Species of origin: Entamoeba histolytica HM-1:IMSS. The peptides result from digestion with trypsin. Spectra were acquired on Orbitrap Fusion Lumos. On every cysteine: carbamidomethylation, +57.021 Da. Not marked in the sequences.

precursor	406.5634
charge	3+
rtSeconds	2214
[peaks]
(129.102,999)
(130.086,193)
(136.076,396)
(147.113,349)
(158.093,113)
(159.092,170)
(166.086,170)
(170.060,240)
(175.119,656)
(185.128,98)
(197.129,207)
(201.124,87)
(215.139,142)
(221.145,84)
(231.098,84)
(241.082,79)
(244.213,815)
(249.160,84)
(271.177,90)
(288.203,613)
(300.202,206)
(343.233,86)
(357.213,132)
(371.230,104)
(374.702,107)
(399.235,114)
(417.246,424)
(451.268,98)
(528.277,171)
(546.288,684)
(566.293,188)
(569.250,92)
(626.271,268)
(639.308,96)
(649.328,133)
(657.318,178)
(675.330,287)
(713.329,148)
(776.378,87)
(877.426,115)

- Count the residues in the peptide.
  Peptide length = 10 residues.

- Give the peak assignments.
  [(175.12, "y1"), (288.20, "y2"), (417.25, "y3"), (546.29, "y4"), (675.33, "y5"), (776.38, "y6"), (877.43, "y7"), (158.09, "y1-17"), (271.18, "y2-17"), (399.24, "y3-18"), (528.28, "y4-18"), (657.32, "y5-18"), (343.23, "internal-KLT")]

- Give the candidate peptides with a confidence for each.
  VKLTTEEEIR (98%)